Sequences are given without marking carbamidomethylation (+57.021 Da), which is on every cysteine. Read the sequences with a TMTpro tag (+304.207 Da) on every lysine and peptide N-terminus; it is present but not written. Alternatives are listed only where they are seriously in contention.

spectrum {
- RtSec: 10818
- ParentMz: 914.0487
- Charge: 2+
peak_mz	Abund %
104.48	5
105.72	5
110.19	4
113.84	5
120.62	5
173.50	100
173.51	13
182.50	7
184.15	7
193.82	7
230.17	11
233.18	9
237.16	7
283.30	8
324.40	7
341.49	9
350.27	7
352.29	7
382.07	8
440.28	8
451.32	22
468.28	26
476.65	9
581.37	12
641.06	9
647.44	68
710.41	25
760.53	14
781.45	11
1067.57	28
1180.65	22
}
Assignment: YLEATGQLPVK
ID confidence: 0.99
Precursor error: +1.6 ppm; Matched intensity: 49%; Bonds covered: 7 of 10; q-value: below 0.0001; Protein match: Elongation factor G, mitochondrial (Gfm1, Q8K0D5); Position in protein: 735-745; Observed mass: 1826.083 Da
Peak labels: 440.28 is a1, 451.32 is y1, 468.28 is b1, 581.37 is b2, 647.44 is y3, 710.41 is b3, 760.53 is y4, 781.45 is b4, 1067.57 is b7, 1180.65 is b8

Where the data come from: Organism of origin: Mus musculus. The proteins underwent trypsin digestion. Acquisition details: instrument Orbitrap Fusion, fragmentation HCD.